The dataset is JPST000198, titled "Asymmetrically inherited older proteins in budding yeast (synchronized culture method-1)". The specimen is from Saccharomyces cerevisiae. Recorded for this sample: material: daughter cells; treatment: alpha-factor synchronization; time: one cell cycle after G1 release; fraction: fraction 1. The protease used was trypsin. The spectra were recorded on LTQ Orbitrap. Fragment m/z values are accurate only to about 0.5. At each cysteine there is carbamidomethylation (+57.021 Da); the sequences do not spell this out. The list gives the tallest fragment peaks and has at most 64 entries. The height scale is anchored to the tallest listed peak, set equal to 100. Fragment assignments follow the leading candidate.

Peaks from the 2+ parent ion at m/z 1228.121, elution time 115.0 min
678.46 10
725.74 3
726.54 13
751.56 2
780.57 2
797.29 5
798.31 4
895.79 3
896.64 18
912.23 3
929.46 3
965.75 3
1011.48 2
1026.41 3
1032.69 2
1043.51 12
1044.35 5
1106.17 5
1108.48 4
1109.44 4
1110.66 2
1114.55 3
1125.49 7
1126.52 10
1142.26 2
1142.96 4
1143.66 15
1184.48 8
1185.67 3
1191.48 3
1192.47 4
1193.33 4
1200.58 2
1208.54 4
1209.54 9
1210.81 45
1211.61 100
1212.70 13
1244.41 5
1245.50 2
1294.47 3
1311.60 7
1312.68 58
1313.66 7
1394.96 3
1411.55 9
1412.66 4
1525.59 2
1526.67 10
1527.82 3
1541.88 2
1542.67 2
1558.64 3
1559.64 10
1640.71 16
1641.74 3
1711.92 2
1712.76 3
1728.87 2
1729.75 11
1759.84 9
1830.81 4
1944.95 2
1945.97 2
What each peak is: -
Best hit: unidentified
Observed mass: 2454.227 Da